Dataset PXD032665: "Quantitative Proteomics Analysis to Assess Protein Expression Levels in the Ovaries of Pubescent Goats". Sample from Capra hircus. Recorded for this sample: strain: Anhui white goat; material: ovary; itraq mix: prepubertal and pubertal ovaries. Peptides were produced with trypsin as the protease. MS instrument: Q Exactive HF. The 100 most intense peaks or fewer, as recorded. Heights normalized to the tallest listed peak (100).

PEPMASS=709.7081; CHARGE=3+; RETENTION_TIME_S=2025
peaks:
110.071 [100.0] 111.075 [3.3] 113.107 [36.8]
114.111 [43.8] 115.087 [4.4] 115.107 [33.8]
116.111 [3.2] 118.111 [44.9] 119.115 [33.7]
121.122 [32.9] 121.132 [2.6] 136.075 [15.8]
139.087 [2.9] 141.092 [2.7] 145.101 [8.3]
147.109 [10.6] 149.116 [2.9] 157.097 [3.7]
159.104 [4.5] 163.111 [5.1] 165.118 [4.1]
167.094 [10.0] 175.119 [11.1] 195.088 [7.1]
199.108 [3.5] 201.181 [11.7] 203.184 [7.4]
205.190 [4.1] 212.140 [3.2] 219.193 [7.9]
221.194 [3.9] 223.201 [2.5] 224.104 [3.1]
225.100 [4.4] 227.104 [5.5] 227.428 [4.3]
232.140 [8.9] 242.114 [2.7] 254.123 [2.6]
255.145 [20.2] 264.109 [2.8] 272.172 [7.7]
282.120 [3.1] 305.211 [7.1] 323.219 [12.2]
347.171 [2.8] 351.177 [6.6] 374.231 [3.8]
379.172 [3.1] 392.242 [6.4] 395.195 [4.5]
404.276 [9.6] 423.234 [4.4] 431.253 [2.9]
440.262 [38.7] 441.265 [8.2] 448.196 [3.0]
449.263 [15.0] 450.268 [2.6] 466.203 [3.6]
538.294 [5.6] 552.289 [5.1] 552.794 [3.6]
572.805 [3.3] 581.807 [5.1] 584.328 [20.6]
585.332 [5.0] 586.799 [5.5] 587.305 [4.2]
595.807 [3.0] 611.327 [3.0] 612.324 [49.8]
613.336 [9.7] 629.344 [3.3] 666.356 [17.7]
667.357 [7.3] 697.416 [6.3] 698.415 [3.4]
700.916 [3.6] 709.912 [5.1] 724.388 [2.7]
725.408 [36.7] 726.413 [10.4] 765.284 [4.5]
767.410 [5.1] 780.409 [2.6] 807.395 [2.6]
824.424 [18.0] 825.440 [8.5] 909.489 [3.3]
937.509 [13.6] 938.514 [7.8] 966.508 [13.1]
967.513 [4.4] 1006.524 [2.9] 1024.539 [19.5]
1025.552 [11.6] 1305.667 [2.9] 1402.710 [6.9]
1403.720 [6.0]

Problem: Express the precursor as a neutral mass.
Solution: Using (m/z − 1.00728) × 3, the mass is 2126.102 Da.

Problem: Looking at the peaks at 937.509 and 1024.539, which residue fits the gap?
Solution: Gap 87.030: serine (S), residue mass 87.032.

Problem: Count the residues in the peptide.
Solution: Length: 18 residues.

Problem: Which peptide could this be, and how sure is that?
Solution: [iTRAQ8plex]-SGYIPSGHSLGTPEPAPR (very high)

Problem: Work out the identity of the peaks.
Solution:
110.071 immonium H
111.075 immonium H isotope
113.107 tag reporter
114.111 tag reporter
115.107 tag reporter
116.111 tag reporter
118.111 tag reporter
119.115 tag reporter
121.122 tag reporter
136.075 immonium Y
175.119 y1
195.088 internal-GH
199.108 internal-TP
224.104 internal-PSG-H2O
227.104 internal-PE
242.114 internal-PSG
255.145 y2-NH3
264.109 internal-SGH-H2O
272.172 y2
282.120 internal-SGH
305.211 whole tag
379.172 internal-PSGH
392.242 b1
423.234 y4-NH3
431.253 b2-H2O
440.262 y4
441.265 y4 isotope
449.263 b2
450.268 b2 isotope
466.203 internal-PSGHS
552.289 b8²⁺
552.794 b8²⁺ isotope
584.328 a3
585.332 a3 isotope
586.799 b9-H2O²⁺
587.305 b9-H2O²⁺ isotope
595.807 b9²⁺
612.324 b3
666.356 y6
667.357 y6 isotope
697.416 a4
698.415 a4 isotope
725.408 b4
726.413 b4 isotope
767.410 y7
807.395 y8-NH3
824.424 y8
909.489 b6
937.509 y9
938.514 y9 isotope
966.508 b7
967.513 b7 isotope
1006.524 y10-H2O
1024.539 y10
1305.667 y13
1402.710 y14
1403.720 y14 isotope

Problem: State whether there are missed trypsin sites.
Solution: No missed sites.